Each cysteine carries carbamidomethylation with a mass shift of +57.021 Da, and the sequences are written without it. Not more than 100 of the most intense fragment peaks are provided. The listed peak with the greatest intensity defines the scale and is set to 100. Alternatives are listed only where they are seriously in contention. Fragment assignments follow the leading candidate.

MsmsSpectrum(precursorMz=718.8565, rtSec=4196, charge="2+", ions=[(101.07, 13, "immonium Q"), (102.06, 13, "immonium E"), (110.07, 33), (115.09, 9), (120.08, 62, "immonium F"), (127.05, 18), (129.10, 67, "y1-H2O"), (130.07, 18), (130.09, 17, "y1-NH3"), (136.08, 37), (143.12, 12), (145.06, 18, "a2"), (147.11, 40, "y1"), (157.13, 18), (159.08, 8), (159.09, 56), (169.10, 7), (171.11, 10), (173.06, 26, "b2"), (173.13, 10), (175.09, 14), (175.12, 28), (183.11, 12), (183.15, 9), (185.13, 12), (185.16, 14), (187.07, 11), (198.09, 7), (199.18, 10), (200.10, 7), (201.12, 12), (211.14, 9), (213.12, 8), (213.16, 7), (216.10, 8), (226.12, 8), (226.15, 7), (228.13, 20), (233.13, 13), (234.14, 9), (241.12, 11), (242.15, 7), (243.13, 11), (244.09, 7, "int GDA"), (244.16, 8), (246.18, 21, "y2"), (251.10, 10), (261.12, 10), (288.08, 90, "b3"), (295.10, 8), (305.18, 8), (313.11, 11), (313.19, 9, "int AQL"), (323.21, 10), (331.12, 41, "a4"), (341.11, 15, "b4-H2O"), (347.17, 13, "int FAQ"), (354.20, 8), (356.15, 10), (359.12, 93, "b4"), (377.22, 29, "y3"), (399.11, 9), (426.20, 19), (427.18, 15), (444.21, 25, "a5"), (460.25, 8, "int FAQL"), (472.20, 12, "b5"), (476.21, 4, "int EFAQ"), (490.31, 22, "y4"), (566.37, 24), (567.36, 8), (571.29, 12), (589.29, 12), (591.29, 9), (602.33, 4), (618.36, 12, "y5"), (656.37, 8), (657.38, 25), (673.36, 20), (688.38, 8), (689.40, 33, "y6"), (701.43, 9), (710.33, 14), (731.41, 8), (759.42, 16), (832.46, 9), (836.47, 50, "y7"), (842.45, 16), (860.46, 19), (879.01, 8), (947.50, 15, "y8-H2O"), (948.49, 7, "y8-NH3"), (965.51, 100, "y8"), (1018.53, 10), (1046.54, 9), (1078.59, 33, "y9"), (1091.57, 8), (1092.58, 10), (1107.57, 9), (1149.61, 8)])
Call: N[Deamidated]GDAIEFAQLMVK (almost certain)
Mods: deamidation on N1; Calculated monoisotopic mass: 1435.7017 Da; Error: -2.3 ppm; Bond coverage: 11 of 12; From protein: Postacrosomal sheath WW domain-binding protein (WBP2NL, Q6ICG8); Protein positions: 119-131; Protein's organism: Homo sapiens; Observed mass: 1435.698 Da; Order not fixed by the main ion series: N1-G2

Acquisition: The sample was prepared from Homo sapiens. Digest: trypsin. These are HCD spectra.